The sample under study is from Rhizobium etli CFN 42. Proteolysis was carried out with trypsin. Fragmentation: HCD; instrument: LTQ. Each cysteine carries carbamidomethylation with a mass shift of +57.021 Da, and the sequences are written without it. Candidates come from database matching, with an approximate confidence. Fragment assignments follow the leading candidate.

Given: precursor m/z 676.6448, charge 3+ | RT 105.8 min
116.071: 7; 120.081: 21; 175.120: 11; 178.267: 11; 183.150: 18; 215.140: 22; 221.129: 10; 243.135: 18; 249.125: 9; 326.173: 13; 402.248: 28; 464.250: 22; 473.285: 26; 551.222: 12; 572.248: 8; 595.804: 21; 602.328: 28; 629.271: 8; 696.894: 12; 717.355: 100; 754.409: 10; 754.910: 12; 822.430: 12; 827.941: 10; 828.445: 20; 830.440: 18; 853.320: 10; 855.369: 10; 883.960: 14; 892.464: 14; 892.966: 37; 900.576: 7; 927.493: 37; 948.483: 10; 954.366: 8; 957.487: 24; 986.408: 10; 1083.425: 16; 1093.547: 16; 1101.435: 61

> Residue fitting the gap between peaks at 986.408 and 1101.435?
Subtraction gives 115.027, which matches the residue mass of aspartate (D) (115.027).

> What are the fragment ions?
y1 at 175.120; y4 at 402.248; y5 at 473.285; y6 at 602.328; y7 at 717.355; y8 at 830.440; y9 at 927.493; y9²⁺ at 464.250; b2 at 249.125; b5 at 572.248; b6 at 629.271; b8 at 855.369; b9 at 986.408; b10 at 1101.435; b10²⁺ at 551.222; b10-H2O at 1083.425; a2 at 221.129; int(DPI) at 326.173; F immonium at 120.081

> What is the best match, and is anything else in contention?
FTEGHGPEMDPIDEAGIGR
Match confidence: very strong

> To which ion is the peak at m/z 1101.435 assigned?
For m/z 1101.435, the assignment is b10: the first 10 residues (FTEGHGPEMD), charge 1+.

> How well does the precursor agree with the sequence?
m/z (calc) = 676.6424; error = +3.5 ppm.

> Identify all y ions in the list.
y1, y4, y5, y6, y7, y8 and y9.

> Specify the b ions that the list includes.
b2, b5, b6, b8, b9 and b10.